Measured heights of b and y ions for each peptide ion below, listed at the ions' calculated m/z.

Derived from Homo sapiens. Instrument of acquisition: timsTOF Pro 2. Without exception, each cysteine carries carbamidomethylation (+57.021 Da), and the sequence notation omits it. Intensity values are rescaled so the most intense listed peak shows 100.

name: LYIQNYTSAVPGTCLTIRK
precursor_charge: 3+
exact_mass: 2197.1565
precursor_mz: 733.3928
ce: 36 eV
x: [277.155, 517.346, 518.297, 523.295, 630.430, 632.340, 702.387, 783.919, 795.404, 840.941, 904.970, 948.530, 961.512, 983.483, 1043.043, 1045.582, 1054.520, 1144.651, 1153.589, 1215.688, 1302.720, 1403.767]
y: [86, 47, 20, 61, 36, 30, 100, 52, 54, 54, 52, 75, 34, 20, 28, 51, 22, 26, 24, 23, 24, 5]
ion: ["b2", "y4", "b4", "y9^2", "y5", "b5", "y13^2", "y14^2", "b6", "y15^2", "y16^2", "y8", "y17^2", "b8", "y18^2", "y9", "b9", "y10", "b10", "y11", "y12", "y13"]

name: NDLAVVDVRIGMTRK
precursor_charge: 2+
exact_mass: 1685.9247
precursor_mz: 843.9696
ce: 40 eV
x: [343.161, 414.198, 513.267, 535.302, 727.362, 826.430, 960.577, 1273.741, 1283.678]
y: [48, 45, 48, 51, 100, 41, 25, 5, 15]
ion: ["b3", "b4", "b5", "y4", "b7", "b8", "y8", "y11", "b12"]

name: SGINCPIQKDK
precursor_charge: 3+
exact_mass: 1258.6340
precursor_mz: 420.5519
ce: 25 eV
x: [372.188, 390.235, 444.734, 501.755, 518.293, 532.218, 557.271, 586.808, 631.377, 728.430, 742.355, 888.461, 1002.504]
y: [78, 63, 70, 100, 88, 21, 50, 56, 49, 70, 90, 50, 19]
ion: ["b4", "y3", "y7^2", "y8^2", "y4", "b5", "b10^2", "y10^2", "y5", "y6", "b7", "y7", "y8"]

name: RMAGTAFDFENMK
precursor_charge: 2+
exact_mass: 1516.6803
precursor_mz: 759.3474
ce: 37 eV
x: [278.153, 359.186, 392.196, 517.255, 521.239, 588.292, 668.307, 735.361, 783.334, 850.388, 930.403, 997.456, 1102.487, 1126.499, 1240.542]
y: [73, 16, 42, 75, 34, 53, 100, 78, 88, 61, 62, 64, 47, 65, 67]
ion: ["y2", "b3", "y3", "b5", "y4", "b6", "y5", "b7", "y6", "b8", "y7", "b9", "y9", "b10", "b11"]

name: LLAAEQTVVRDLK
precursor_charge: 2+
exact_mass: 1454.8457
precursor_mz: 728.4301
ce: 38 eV
x: [260.197, 298.213, 369.250, 498.292, 531.325, 626.351, 630.393, 727.398, 729.462, 830.509, 958.568, 1087.611, 1158.648, 1196.663, 1229.685]
y: [60, 49, 88, 100, 72, 66, 44, 60, 30, 45, 41, 87, 17, 70, 24]
ion: ["y2", "b3", "b4", "b5", "y4", "b6", "y5", "b7", "y6", "y7", "y8", "y9", "y10", "b11", "y11"]

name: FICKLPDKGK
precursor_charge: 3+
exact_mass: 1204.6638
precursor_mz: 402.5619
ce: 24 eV
x: [204.134, 329.200, 332.229, 393.248, 421.190, 447.256, 473.263, 529.805, 544.309, 657.393, 662.369, 785.488, 945.519]
y: [55, 61, 55, 70, 23, 62, 100, 46, 42, 50, 22, 12, 47]
ion: ["y2", "y6^2", "y3", "y7^2", "b3", "y4", "y8^2", "y9^2", "y5", "y6", "b5", "y7", "y8"]

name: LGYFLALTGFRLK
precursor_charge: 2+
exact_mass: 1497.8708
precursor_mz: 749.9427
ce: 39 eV
x: [260.197, 334.176, 416.298, 481.245, 594.329, 620.388, 665.366, 721.436, 778.450, 834.520, 879.497, 905.557, 936.519, 1018.641, 1165.709, 1239.688, 1385.794]
y: [51, 47, 56, 67, 37, 89, 64, 66, 20, 50, 30, 100, 24, 25, 5, 46, 37]
ion: ["y2", "b3", "y3", "b4", "b5", "y5", "b6", "y6", "b7", "y7", "b8", "y8", "b9", "y9", "y10", "b11", "y12"]

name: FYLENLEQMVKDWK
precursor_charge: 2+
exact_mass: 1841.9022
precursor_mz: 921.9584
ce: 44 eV
x: [311.139, 333.192, 424.223, 448.219, 553.266, 576.314, 667.309, 675.382, 780.393, 806.423, 909.435, 934.482, 1037.494, 1063.524, 1176.608, 1267.603, 1290.651, 1395.698, 1419.694, 1532.778]
y: [100, 83, 70, 57, 70, 55, 58, 61, 72, 66, 93, 88, 40, 9, 35, 54, 53, 67, 31, 29]
ion: ["b2", "y2", "b3", "y3", "b4", "y4", "b5", "y5", "b6", "y6", "b7", "y7", "b8", "y8", "y9", "b10", "y10", "b11", "y11", "y12"]

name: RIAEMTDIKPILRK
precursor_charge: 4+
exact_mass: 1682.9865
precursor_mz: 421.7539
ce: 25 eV
x: [270.192, 313.721, 341.230, 377.769, 416.298, 434.311, 465.739, 470.272, 491.824, 529.382, 542.348, 601.313, 626.435, 754.530, 817.387, 867.614]
y: [24, 77, 40, 50, 62, 54, 38, 100, 31, 35, 81, 34, 67, 73, 41, 26]
ion: ["b2", "y5^2", "b3", "y6^2", "y3", "y7^2", "b8^2", "b4", "y8^2", "y4", "y9^2", "b5", "y5", "y6", "b7", "y7"]

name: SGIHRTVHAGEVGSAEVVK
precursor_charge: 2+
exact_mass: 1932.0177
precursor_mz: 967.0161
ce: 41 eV
x: [545.329, 888.480, 959.517, 974.515, 1182.611, 1687.851]
y: [49, 100, 74, 82, 68, 56]
ion: ["y5", "b8", "b9", "y10", "y12", "b17"]

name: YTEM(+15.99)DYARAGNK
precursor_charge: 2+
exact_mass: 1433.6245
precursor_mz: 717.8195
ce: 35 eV
x: [394.161, 656.223, 894.443, 1046.425, 1170.521]
y: [100, 40, 72, 72, 62]
ion: ["b3", "b5", "y8", "b8", "y10"]

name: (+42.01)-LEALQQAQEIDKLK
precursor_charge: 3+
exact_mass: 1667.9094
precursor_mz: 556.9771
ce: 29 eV
x: [260.197, 308.705, 373.226, 388.292, 503.319, 616.403, 725.383, 757.415, 761.909, 873.504, 924.479, 1053.521, 1166.605, 1281.632]
y: [29, 35, 18, 20, 100, 70, 14, 20, 27, 25, 36, 14, 19, 9]
ion: ["y2", "y5^2", "y6^2", "y3", "y4", "y5", "b6", "y13^2", "b13^2", "y7", "b8", "b9", "b10", "b11"]